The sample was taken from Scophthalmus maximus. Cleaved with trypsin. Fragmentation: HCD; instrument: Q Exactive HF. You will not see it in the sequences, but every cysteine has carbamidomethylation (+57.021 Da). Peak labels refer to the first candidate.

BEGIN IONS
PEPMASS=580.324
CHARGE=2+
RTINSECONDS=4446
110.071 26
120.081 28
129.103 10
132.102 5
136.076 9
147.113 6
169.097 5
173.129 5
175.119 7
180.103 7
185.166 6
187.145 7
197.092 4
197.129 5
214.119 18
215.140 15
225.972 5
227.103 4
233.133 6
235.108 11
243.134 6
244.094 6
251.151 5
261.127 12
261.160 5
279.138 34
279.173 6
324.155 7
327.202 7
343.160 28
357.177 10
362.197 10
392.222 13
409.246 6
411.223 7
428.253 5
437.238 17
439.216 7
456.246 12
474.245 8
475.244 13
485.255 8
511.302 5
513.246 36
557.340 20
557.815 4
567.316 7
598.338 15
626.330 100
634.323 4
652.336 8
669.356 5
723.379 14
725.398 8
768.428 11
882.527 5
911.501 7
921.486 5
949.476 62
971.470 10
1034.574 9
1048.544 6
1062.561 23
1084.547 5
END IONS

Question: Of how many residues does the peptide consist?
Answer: Peptide length = 11 residues.

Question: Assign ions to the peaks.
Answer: [(132.102, "y1"), (279.138, "y2"), (392.222, "y3"), (214.119, "b2"), (343.160, "b3"), (456.246, "b4"), (669.356, "b7"), (768.428, "b8"), (215.140, "y2-CH4SO"), (261.127, "y2-H2O"), (882.527, "y9-CH4SO"), (197.092, "b2-NH3"), (439.216, "b4-NH3"), (652.336, "b7-NH3"), (428.253, "a4")]

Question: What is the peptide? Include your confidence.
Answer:
1. VNELVGGVLM(+15.99)L, confident, 99%

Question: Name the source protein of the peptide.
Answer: Uncharacterized protein (F2P81_002117, A0A6A4TMF3), residues 118 to 128; number of other genes with the same peptide: 1.

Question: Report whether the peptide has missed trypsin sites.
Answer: Count: 0.

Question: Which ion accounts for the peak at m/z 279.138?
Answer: That peak, m/z 279.138, is y2: the last 2 residues (ML), charge 1+.

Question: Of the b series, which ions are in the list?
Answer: b2, b3, b4, b7 and b8.